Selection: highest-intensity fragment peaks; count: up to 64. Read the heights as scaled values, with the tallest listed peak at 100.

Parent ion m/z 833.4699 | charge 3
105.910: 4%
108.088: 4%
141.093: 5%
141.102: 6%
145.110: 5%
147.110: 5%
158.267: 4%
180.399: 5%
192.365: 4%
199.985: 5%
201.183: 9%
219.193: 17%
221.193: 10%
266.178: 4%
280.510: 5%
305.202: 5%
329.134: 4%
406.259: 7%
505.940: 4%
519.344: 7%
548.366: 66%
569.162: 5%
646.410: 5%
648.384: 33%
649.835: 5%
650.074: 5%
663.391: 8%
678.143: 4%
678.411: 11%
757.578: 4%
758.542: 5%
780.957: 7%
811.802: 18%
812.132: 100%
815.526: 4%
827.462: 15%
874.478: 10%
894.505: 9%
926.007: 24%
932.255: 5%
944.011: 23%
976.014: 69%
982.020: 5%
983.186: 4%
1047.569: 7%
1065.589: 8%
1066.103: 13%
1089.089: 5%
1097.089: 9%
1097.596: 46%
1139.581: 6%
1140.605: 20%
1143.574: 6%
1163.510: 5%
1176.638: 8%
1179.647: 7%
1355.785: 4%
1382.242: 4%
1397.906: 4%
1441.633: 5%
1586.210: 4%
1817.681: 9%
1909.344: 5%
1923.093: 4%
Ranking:
  [+304.2054]-TLEPEPGDM[+15.9949]LK[+304.2054]DPK[+304.2054]	0.99
Mods: an iTRAQ 8-plex tag on the N-terminus, oxidation on M9, an iTRAQ 8-plex tag on K11 and an iTRAQ 8-plex tag on K14
Elemental formula: C89[13C]21H184N25[15N]3O34S
Error: +0.5 ppm
Share of listed intensity explained: 50%
Neutral mass: 2497.388 Da
Order not shown by the fragments: P4-E5, P6-D8, M9-K11, P13-K14
Fragment assignments: y2-NH3++ (266.178), b1 (406.259), b2 (519.344), y2 (548.366), y6-CH4SO++ (646.410), b3 (648.384), y3 (663.391), y6++ (678.411), prec-CH4SO+++ (812.132), prec-H2O+++ (827.462), b5 (874.478), y11++ (926.007), b12++ (976.014), y12-NH3++ (982.020), b8 (1143.574)

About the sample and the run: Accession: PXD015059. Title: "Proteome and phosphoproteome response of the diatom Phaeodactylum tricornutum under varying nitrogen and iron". Species: Phaeodactylum tricornutum. Recorded for this sample: material: cells; fraction: fraction 3. Spectra were acquired on LTQ Orbitrap Velos.